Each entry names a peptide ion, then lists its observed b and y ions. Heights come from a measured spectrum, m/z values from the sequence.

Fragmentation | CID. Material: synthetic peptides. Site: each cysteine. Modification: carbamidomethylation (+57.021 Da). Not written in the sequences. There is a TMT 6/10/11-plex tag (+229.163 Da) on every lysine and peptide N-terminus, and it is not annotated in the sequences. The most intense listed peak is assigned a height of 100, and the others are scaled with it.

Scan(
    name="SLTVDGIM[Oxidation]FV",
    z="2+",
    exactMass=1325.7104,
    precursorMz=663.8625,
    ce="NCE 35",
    mass=[265.155, 317.202, 412.190, 430.286, 525.274, 531.334, 582.296, 630.402, 697.323, 745.429, 796.391, 802.451, 897.439, 915.535, 1010.523, 1062.570, 1209.639],
    i=[18, 1, 28, 3, 1, 100, 6, 30, 21, 9, 3, 4, 4, 46, 3, 60, 1],
    assignment=["y2+", "b1+", "y3+", "b2+", "y4+", "b3+", "y5+", "b4+", "y6+", "b5+", "y7+", "b6+", "y8+", "b7+", "y9+", "b8+", "b9+"]
)

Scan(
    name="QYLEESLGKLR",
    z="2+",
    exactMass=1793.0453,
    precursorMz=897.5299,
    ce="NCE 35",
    mass=[288.203, 358.229, 451.803, 516.324, 521.292, 580.845, 634.376, 637.388, 645.461, 702.482, 718.919, 753.932, 763.419, 810.474, 815.566, 892.461, 902.598, 979.493, 1031.641, 1092.578, 1149.599, 1160.684, 1273.768, 1436.831, 1506.857, 1619.941],
    i=[4, 51, 4, 10, 61, 2, 49, 4, 16, 43, 24, 33, 100, 39, 22, 4, 65, 20, 67, 14, 14, 69, 67, 86, 16, 47],
    assignment=["y2+", "b1+", "y6++", "y7++", "b2+", "y8++", "b3+", "y9++", "y3+", "y4+", "y10++", "b9++", "b4+", "b10++", "y5+", "b5+", "y6+", "b6+", "y7+", "b7+", "b8+", "y8+", "y9+", "y10+", "b9+", "b10+"]
)

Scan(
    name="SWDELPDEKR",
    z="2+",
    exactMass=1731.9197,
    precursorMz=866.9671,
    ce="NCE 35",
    mass=[317.202, 493.795, 503.282, 532.377, 558.317, 615.830, 618.308, 661.419, 708.870, 747.351, 776.446, 779.911, 860.435, 873.499, 957.488, 986.583, 1072.515, 1115.626, 1201.557, 1230.653, 1416.732, 1558.815],
    i=[6, 4, 7, 43, 17, 3, 100, 76, 5, 60, 4, 19, 2, 14, 2, 27, 72, 57, 24, 7, 6, 7],
    assignment=["b1+", "y6++", "b2+", "y2+", "y7++", "y8++", "b3+", "y3+", "y9++", "b4+", "y4+", "b9++", "b5+", "y5+", "b6+", "y6+", "b7+", "y7+", "b8+", "y8+", "y9+", "b9+"]
)

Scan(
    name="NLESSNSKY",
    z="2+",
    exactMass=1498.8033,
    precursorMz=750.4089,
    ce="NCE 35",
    mass=[344.213, 414.227, 457.297, 522.264, 539.339, 578.806, 586.340, 626.371, 659.872, 673.372, 740.414, 760.404, 827.446, 874.447, 914.478, 961.479, 1043.521, 1156.605],
    i=[17, 1, 12, 4, 7, 100, 33, 13, 54, 11, 11, 2, 8, 10, 30, 4, 18, 16],
    assignment=["b1+", "y5++", "b2+", "y7++", "y2+", "y8++", "b3+", "y3+", "b8++", "b4+", "y4+", "b5+", "y5+", "b6+", "y6+", "b7+", "y7+", "y8+"]
)

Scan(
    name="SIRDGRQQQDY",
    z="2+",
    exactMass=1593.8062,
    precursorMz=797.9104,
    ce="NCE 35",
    mass=[585.831, 586.387, 649.860, 701.414, 707.373, 758.436, 894.406, 914.537, 1009.433],
    i=[1, 3, 7, 19, 100, 2, 13, 1, 2],
    assignment=["b8++", "b3+", "b9++", "b4+", "b10++", "b5+", "y7+", "b6+", "y8+"]
)

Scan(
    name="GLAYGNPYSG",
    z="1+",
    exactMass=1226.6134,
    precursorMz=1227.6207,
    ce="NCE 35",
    mass=[400.276, 423.187, 471.313, 634.376, 691.398, 757.315, 805.441, 828.352, 902.493, 1065.557, 1152.589],
    i=[9, 2, 16, 22, 16, 1, 100, 2, 8, 28, 24],
    assignment=["b2+", "y4+", "b3+", "b4+", "b5+", "y7+", "b6+", "y8+", "b7+", "b8+", "b9+"]
)

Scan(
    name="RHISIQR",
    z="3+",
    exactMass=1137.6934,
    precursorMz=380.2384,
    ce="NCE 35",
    mass=[175.119, 193.639, 208.634, 252.150, 262.169, 303.178, 308.692, 318.711, 362.227, 386.271, 416.262, 418.769, 482.798, 503.294, 523.330, 616.378, 723.446, 753.437, 836.530],
    i=[39, 9, 2, 5, 14, 14, 8, 7, 59, 17, 24, 44, 100, 91, 4, 25, 2, 7, 3],
    assignment=["y1+", "b1++", "y3++", "y4++", "b2++", "y2+", "y5++", "b3++", "b4++", "b1+", "y3+", "b5++", "b6++", "y4+", "b2+", "y5+", "b4+", "y6+", "b5+"]
)

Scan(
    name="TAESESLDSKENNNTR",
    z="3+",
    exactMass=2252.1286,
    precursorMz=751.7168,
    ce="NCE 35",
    mass=[276.167, 331.218, 390.210, 402.255, 504.252, 531.298, 552.802, 596.318, 618.330, 653.831, 710.373, 747.372, 753.906, 818.428, 834.404, 861.926, 875.449, 926.448, 932.470, 947.488, 961.966, 989.492, 1040.016, 1062.515, 1104.596, 1149.547, 1191.628, 1306.655],
    i=[1, 4, 2, 5, 3, 16, 3, 100, 23, 8, 4, 4, 1, 27, 7, 23, 11, 3, 9, 5, 8, 12, 22, 74, 1, 2, 6, 1],
    assignment=["y2+", "b1+", "y3+", "b2+", "y4+", "b3+", "y7++", "y8++", "b4+", "y9++", "y10++", "b5+", "b10++", "b11++", "b6+", "y13++", "b12++", "y14++", "b13++", "b7+", "y15++", "b14++", "b15++", "b8+", "y7+", "b9+", "y8+", "y9+"]
)

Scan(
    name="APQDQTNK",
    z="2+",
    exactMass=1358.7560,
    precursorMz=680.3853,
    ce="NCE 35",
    mass=[301.207, 376.276, 398.260, 417.730, 481.759, 490.319, 526.319, 530.285, 591.366, 641.346, 719.425, 769.404, 834.452, 870.452, 962.510, 984.495, 1059.563],
    i=[49, 10, 3, 1, 2, 11, 7, 41, 14, 100, 72, 5, 14, 5, 2, 4, 90],
    assignment=["b1+", "y1+", "b2+", "y5++", "y6++", "y2+", "b3+", "y7++", "y3+", "b4+", "y4+", "b5+", "y5+", "b6+", "y6+", "b7+", "y7+"]
)